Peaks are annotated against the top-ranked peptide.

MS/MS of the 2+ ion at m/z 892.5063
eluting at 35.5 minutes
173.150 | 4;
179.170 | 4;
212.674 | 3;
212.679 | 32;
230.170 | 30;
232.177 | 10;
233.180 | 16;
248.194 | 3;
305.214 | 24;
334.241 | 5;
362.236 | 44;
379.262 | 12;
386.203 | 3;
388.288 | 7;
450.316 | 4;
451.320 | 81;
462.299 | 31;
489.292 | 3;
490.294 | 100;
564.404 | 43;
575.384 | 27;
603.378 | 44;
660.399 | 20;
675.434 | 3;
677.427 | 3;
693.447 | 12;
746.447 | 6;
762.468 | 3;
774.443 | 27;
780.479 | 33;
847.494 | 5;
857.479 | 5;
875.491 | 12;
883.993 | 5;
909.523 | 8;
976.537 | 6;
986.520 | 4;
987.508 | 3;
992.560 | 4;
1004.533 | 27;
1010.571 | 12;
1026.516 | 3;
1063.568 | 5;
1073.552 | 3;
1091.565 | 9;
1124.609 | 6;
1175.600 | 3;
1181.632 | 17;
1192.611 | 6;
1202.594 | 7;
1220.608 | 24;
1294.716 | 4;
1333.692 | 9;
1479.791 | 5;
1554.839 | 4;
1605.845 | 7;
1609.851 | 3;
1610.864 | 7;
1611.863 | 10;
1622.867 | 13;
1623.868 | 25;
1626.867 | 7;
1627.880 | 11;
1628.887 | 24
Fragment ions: 490.294 (b2); 451.320 (y1); 603.378 (b3); 362.236 (b1); 564.404 (y2); 780.479 (y4); 462.299 (a2); 774.443 (b5); 1004.533 (b7); 575.384 (a3); 305.214 (cleaved tag); 1220.608 (b9); 660.399 (b4); 1181.632 (y8); 693.447 (y3); 875.491 (b6); 1010.571 (y6); 1091.565 (b8); 1333.692 (b10); 909.523 (y5); 1202.594 (b9-H2O); 746.447 (a5); 1192.611 (a9); 1124.609 (y7); 976.537 (a7); 857.479 (b6-H2O); 334.241 (a1); 847.494 (a6); 883.993 (prec-NH3²⁺); 1063.568 (a8); 1294.716 (y9); 986.520 (b7-H2O); 992.560 (y6-H2O); 675.434 (y3-H2O); 762.468 (y4-H2O); 1073.552 (b8-H2O); 987.508 (b7-NH3); 386.203 (int(IGNT))
Putative IDs: {"[+304.2071]-GQIGNTESELK[+304.2071]": "confident, 99%"}
Cleavages seen: 10 of 10
Organism: Rattus norvegicus
Observed mass: 1782.998 Da
Order not fixed by the main ion series: none

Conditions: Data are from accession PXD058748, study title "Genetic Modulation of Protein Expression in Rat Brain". The sample was sourced from Rattus norvegicus. Recorded for this sample: material: whole brain. Protein cleavage by trypsin. Measured on Orbitrap Fusion (HCD).